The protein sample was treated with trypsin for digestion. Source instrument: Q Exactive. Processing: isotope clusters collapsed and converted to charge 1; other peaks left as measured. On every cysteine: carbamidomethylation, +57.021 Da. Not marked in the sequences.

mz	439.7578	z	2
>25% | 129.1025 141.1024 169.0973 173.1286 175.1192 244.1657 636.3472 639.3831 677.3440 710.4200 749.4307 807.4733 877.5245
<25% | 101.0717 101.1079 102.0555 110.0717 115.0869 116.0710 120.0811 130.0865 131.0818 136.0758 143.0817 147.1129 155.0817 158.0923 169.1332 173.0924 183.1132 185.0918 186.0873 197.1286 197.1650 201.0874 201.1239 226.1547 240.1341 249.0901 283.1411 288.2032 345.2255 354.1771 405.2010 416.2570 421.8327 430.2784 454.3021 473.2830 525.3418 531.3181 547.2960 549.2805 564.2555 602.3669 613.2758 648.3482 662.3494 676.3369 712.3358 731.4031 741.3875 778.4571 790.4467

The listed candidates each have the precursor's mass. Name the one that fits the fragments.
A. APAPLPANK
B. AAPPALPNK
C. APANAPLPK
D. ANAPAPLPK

C, peptide APANAPLPK. b and y ions matched to peaks: 6 for A, 5 for B, 10 for C and 7 for D.

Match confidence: confident
Interpreted peaks:
101.1079 → imm. K
129.1025 → y1-H2O
130.0865 → y1-NH3
141.1024 → a2
147.1129 → y1
169.0973 → b2
226.1547 → y2-H2O
240.1341 → b3
244.1657 → y2
283.1411 → internal-PAN
354.1771 → b4
454.3021 → y4
525.3418 → y5
639.3831 → y6
710.4200 → y7
790.4467 → y8-NH3
807.4733 → y8